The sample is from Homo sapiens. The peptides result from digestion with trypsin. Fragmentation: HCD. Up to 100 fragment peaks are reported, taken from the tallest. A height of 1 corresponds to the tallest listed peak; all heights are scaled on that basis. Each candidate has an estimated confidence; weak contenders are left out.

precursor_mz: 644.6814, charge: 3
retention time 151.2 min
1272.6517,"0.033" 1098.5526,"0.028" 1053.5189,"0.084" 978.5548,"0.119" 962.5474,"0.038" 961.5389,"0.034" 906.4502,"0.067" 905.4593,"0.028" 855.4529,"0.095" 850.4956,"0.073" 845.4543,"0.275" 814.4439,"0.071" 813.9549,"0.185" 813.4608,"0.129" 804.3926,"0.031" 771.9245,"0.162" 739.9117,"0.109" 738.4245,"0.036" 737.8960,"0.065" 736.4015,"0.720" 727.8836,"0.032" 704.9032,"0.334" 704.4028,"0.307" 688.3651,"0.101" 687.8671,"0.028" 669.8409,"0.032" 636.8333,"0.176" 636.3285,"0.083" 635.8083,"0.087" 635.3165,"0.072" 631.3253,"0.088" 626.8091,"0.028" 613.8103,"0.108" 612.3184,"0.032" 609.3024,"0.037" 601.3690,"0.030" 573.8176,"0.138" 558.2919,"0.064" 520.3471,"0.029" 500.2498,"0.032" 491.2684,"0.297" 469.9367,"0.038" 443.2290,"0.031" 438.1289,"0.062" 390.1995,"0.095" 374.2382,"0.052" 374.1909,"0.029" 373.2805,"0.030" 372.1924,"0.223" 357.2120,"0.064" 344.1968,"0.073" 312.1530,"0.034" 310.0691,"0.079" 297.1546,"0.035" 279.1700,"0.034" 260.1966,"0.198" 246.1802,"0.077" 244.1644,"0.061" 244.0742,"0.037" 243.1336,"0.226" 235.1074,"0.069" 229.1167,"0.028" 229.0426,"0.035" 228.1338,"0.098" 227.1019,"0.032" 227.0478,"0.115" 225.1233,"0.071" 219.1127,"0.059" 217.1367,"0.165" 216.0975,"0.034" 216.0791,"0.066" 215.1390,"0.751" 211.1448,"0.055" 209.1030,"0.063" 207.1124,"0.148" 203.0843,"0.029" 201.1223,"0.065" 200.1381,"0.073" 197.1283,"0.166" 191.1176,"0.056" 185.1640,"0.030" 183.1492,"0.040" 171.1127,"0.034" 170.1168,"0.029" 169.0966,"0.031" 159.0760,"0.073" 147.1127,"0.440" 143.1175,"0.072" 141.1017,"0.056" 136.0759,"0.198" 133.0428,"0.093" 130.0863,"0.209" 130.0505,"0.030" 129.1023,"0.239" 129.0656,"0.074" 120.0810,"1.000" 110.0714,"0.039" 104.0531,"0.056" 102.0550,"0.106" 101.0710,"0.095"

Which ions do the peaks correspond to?
  147.1127 y1 +K
  246.1802 y2 +V
  374.2382 y3 +Q
  601.3690 y6 +GAV
  573.8176 y10++
  631.3253 y11++ +D
  687.8671 y12++ +L
  736.4015 y13++ +P
  771.9245 y14++ +A
  845.4543 y15++ +F
  243.1336 b2 +EI
  390.1995 b3 +F
  558.2919 b5 +AP
  129.1023 y1-H2O
  130.0863 y1-NH3
  357.2120 y3-NH3
  704.4028 y13-CH4SO++
  727.8836 y13-NH3++
  225.1233 b2-H2O
  372.1924 b3-H2O
  443.2290 b4-H2O
  1053.5189 b9-H2O
  102.0550 a1
  215.1390 a2
  129.0656 int(GA)
  141.1017 int(AP-CO)
  143.1175 int(LG-CO)
  169.0966 int(AP)
  171.1127 int(LG)
  183.1492 int(PL-CO)
  191.1176 int(FA-CO)
  200.1381 int(VQ-CO)
  201.1223 int(LD-CO)
  211.1448 int(PL)
  219.1127 int(FA)
  228.1338 int(VQ)
  229.1167 int(LD)
  101.0710 imm. Q
  104.0531 imm. M
  120.0810 imm. F
  704.9032 y13-CH4SO++ 13C

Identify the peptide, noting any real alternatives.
{"EIFAPLDERM(ox)LGAVQVK": 0.99}

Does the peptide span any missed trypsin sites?
Missed after R9; count 1.

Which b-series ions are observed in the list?
b2, b3 and b5.

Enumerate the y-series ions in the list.
y1, y2, y3, y6, y10, y11, y12, y13, y14 and y15.